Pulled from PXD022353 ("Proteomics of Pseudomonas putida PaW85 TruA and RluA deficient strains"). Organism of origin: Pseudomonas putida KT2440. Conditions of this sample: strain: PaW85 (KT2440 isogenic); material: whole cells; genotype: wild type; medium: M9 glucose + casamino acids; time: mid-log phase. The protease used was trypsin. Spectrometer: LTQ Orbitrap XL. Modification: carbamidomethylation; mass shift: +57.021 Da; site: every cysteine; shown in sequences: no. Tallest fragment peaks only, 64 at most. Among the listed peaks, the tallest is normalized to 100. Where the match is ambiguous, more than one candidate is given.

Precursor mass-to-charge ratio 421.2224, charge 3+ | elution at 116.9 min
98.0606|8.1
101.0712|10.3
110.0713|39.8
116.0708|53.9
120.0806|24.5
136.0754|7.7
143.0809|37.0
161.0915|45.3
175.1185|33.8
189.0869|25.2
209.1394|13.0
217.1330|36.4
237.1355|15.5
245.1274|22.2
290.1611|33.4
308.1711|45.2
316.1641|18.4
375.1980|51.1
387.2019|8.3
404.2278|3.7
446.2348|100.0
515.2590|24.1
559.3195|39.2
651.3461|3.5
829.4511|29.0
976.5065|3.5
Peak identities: 175.1185 is y1+ +R, 375.1980 is y3+ +AE, 446.2348 is y4+ +A, 559.3195 is y5+ +I, 829.4511 is y8+ +AAQ, 189.0869 is b2+ +ST, 161.0915 is a2+, 143.0809 is internal-AA, 217.1330 is internal-PF-CO, 245.1274 is internal-PF, 316.1641 is internal-PFA, 387.2019 is internal-PFAA, 515.2590 is internal-PFAAQ, 101.0712 is immonium Q, 120.0806 is immonium F
Call: STPFAAQIAAER
Probability: 99%
Theoretical neutral mass: 1260.6463 Da
Precursor mass error: -0.7 ppm
Species: Pseudomonas putida
Observed mass: 1260.645 Da
Order taken from the database: S1-T2, P3-F4, A5-Q7, A10-E11